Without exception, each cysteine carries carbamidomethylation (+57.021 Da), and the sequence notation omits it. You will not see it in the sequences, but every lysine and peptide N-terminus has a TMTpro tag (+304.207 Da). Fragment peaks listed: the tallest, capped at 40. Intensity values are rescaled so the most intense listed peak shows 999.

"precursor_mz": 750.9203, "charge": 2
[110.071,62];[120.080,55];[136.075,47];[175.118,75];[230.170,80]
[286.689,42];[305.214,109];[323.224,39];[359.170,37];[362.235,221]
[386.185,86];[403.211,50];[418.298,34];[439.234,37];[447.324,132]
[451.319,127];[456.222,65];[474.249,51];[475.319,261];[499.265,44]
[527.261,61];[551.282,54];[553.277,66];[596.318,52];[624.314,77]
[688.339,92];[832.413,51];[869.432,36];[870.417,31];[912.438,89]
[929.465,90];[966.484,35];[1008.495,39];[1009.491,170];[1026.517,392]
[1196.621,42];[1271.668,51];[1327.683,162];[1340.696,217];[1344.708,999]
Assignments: 175.118 -> y1 +R; 403.211 -> y3 +PM; 474.249 -> y4 +A; 832.413 -> y7 +PFN; 929.465 -> y8 +P; 1026.517 -> y9 +P; 362.235 -> b1 +G; 475.319 -> b2 +L; 386.185 -> y3-NH3; 912.438 -> y8-NH3; 1009.491 -> y9-NH3; 447.324 -> a2; 359.170 -> int. PFN; 439.234 -> int. PPPF; 456.222 -> int. PPFN; 527.261 -> int. PPFNA; 553.277 -> int. PPPFN; 624.314 -> int. PPPFNA; 120.080 -> immonium F; 305.214 -> tag ion
Candidates:
1. GLPPPFNAPMR | 99%
PTMs: only the fixed ones; Monoisotopic mass: 1499.8243 Da; Bond coverage: 7 of 10; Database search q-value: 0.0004; Protein's organism: Mus musculus; Measured neutral mass: 1499.826 Da; Order taken from the database: P5-N7, P9-M10

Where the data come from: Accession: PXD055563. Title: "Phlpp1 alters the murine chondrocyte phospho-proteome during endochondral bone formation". The sample comes from Mus musculus. The proteins had been digested by trypsin. MS instrument: Orbitrap Fusion Lumos.